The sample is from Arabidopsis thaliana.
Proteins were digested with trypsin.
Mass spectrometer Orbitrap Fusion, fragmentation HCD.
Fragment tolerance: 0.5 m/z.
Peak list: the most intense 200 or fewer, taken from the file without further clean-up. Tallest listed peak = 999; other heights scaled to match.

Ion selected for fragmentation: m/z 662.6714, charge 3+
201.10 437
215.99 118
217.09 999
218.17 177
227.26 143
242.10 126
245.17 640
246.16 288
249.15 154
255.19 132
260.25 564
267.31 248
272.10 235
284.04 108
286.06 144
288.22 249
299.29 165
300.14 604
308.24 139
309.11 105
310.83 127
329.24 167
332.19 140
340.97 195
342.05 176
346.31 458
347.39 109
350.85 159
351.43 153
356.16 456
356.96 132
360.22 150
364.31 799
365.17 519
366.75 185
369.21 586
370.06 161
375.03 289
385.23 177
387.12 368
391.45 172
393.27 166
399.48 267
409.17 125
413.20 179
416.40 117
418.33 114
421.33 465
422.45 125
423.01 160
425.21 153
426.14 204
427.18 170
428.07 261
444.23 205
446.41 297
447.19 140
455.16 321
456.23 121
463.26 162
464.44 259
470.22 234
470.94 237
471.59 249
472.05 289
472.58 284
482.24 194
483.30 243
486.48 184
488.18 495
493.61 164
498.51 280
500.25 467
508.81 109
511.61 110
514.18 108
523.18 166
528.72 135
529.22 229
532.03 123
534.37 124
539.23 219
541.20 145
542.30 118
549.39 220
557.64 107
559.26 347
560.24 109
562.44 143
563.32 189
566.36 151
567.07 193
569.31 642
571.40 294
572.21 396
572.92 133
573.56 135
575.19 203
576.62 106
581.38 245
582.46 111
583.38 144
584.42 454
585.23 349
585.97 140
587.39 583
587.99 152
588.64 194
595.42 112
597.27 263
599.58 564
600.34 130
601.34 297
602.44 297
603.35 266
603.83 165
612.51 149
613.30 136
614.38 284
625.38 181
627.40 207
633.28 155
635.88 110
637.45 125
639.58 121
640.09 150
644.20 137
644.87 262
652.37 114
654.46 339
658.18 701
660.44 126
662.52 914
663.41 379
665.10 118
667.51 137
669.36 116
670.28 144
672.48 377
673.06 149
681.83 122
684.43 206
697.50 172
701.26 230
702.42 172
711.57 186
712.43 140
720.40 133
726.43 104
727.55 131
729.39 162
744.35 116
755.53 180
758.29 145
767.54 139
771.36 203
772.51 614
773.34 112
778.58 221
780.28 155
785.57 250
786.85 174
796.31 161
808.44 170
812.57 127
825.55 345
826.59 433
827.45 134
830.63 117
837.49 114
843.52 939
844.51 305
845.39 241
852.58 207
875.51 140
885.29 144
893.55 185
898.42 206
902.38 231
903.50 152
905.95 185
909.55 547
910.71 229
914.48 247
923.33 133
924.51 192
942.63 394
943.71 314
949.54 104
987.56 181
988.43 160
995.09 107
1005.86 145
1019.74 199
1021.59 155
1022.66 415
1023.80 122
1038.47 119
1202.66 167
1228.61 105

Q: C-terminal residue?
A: Alanine, written A.

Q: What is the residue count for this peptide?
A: The peptide has 21 residues.

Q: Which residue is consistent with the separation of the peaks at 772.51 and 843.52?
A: Gap 71.01: alanine (A), residue mass 71.04.

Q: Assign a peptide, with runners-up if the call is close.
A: AEATDVANAVLDGSDAILLGA
Match confidence: 99%

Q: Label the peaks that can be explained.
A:
| m/z | ion |
|---|---|
| 260.25 | y3 |
| 486.48 | y5 |
| 672.48 | y7 |
| 201.10 | b2 |
| 488.18 | b5 |
| 587.39 | b6 |
| 772.51 | b8 |
| 843.52 | b9 |
| 942.63 | b10 |
| 472.05 | b10 2+ |
| 585.97 | b12 2+ |
| 658.18 | b14 2+ |
| 773.34 | b8 iso1 |
| 844.51 | b9 iso1 |

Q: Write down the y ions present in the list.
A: y3, y5 and y7.

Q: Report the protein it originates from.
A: Pyruvate kinase (At2g36580, Q9SJQ0), residues 328 to 348; number of other genes with the same peptide: 5.

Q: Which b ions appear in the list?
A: b2, b5, b6, b8, b9, b10, b12 and b14.